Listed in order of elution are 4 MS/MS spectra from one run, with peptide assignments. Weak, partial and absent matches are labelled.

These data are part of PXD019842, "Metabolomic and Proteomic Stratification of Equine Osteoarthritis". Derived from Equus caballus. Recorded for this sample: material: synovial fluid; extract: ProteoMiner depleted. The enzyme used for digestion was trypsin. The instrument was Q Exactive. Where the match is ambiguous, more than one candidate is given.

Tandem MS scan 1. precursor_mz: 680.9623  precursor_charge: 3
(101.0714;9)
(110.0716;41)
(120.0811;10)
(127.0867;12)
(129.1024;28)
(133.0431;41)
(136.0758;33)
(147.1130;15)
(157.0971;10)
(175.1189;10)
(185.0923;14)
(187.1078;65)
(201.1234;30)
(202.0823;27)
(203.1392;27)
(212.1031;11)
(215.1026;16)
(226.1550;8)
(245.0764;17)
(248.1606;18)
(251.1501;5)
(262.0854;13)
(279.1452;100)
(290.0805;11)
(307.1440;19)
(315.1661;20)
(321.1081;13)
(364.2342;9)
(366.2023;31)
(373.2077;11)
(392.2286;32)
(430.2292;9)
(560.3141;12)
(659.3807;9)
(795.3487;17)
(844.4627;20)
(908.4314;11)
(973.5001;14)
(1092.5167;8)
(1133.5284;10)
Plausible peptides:
1) DVDEC(cam)TTQPSIC(cam)GTAVC(cam)K, probability 90%
Chemical formula: C80H133N23O33S3
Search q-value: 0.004
Annotated peaks: 101.0714: imm. Q; 129.1024: y1-18; 133.0431: imm. C(cam); 147.1130: y1; 187.1078: a2; 215.1026: b2; 307.1440: y2; 795.3487: y7; 908.4314: y8; 1092.5167: y10
Probably co-isolated: DIC(cam)EGQVNSLAR/2 at m/z 681.33, with 175.1189: y1; 560.3141: y5; 659.3807: y6; 844.4627: y8; 973.5001: y9

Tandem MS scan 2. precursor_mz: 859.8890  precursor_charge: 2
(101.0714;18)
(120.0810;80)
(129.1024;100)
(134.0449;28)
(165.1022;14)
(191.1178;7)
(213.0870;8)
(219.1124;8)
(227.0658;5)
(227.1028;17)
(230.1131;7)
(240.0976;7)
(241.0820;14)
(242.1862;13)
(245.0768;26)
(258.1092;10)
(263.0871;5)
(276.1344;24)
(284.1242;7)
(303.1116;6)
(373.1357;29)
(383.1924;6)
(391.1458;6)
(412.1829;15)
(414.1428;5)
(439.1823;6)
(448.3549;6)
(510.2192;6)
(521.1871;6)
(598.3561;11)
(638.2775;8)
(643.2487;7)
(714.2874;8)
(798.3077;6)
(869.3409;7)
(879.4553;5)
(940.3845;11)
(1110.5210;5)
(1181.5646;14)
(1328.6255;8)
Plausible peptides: no peptide assigned

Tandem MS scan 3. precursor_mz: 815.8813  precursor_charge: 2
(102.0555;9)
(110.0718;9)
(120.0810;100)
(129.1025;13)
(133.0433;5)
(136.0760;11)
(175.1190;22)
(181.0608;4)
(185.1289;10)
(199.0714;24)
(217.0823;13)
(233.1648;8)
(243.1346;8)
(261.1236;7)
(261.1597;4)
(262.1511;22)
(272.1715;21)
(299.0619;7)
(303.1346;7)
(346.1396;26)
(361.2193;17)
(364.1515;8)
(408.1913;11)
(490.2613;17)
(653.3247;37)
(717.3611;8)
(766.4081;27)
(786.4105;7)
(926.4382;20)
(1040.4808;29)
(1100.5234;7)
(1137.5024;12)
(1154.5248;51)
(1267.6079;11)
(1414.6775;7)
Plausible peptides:
1) ESFLNNC(cam)IYEVSR, probability 99%
Chemical formula: C70H107N19O24S
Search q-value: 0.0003
Annotated peaks: 102.0555: a1; 120.0810: imm. F; 133.0433: imm. C(cam); 136.0760: imm. Y; 175.1190: y1; 199.0714: b2-18; 217.0823: b2; 233.1648: internal FL-28; 261.1597: internal FL; 262.1511: y2; 346.1396: b3-18; 361.2193: y3; 364.1515: b3; 490.2613: y4; 653.3247: y5; 766.4081: y6; 926.4382: y7; 1040.4808: y8; 1137.5024: y9-17; 1154.5248: y9; 1267.6079: y10; 1414.6775: y11

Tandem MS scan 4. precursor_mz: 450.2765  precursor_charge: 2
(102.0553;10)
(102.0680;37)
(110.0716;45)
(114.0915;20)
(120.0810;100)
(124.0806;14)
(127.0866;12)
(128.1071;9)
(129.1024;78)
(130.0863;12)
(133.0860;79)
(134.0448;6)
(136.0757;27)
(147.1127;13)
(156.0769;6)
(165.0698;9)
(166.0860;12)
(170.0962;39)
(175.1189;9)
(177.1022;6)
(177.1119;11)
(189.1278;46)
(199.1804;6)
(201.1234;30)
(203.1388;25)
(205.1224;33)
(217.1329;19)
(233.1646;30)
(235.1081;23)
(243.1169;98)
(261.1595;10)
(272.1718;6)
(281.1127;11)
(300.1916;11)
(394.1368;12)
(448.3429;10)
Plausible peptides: no confident match